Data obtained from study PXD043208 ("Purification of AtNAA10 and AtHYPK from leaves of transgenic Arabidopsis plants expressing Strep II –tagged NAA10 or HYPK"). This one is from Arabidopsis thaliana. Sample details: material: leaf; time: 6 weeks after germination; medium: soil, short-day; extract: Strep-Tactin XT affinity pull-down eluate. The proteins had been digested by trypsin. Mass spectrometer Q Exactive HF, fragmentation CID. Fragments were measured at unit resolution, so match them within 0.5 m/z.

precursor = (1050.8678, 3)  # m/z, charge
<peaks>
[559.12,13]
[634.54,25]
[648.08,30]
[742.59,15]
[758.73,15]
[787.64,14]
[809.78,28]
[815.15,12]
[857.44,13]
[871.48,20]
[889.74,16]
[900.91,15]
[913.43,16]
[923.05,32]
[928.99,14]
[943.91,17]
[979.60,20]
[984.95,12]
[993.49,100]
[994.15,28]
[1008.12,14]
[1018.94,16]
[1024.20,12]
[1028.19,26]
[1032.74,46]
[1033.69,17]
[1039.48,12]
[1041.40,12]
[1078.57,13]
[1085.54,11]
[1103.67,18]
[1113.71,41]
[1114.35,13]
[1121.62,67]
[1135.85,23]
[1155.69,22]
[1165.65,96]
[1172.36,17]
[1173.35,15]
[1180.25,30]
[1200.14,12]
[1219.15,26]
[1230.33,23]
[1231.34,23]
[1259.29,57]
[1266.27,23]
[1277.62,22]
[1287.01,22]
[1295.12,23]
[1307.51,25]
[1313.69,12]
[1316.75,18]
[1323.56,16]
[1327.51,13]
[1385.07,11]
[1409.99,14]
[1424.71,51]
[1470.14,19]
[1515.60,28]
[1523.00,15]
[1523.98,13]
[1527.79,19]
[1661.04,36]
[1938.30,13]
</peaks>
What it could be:
1. VALTLC[Carbamidomethyl]LGKPADIYLIDEPSAYLDSEQR, fairly confident
Formula: C140H224N34O46S
Monoisotopic mass: 3149.5955 Da
Matched intensity: 36%
Cleavages seen: 11 of 27
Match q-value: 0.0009
Precursor neutral mass: 3149.582 Da
Ions assigned:
<peaks>
[559.12,13] <?>
[634.54,25] <y5>
[648.08,30] <y11²⁺>
[742.59,15] <?>
[758.73,15] <b14²⁺>
[787.64,14] <?>
[809.78,28] <?>
[815.15,12] <b15²⁺>
[857.44,13] <?>
[871.48,20] <b16²⁺>
[889.74,16] <?>
[900.91,15] <?>
[913.43,16] <?>
[923.05,32] <y24³⁺>
[928.99,14] <b17²⁺>
[943.91,17] <?>
[979.60,20] <?>
[984.95,12] <?>
[993.49,100] <b18²⁺>
[994.15,28] <?>
[1008.12,14] <?>
[1018.94,16] <?>
[1024.20,12] <?>
[1028.19,26] <?>
[1032.74,46] <?>
[1033.69,17] <?>
[1039.48,12] <?>
[1041.40,12] <?>
[1078.57,13] <?>
[1085.54,11] <b20²⁺>
[1103.67,18] <?>
[1113.71,41] <?>
[1114.35,13] <?>
[1121.62,67] <?>
[1135.85,23] <?>
[1155.69,22] <?>
[1165.65,96] <y10>
[1172.36,17] <?>
[1173.35,15] <?>
[1180.25,30] <?>
[1200.14,12] <?>
[1219.15,26] <?>
[1230.33,23] <?>
[1231.34,23] <?>
[1259.29,57] <b23²⁺>
[1266.27,23] <?>
[1277.62,22] <y11-NH3>
[1287.01,22] <?>
[1295.12,23] <?>
[1307.51,25] <?>
[1313.69,12] <?>
[1316.75,18] <b24²⁺>
[1323.56,16] <?>
[1327.51,13] <y23²⁺>
[1385.07,11] <?>
[1409.99,14] <?>
[1424.71,51] <b26²⁺>
[1470.14,19] <?>
[1515.60,28] <?>
[1523.00,15] <y13>
[1523.98,13] <y13 M+1>
[1527.79,19] <?>
[1661.04,36] <?>
[1938.30,13] <?>
</peaks>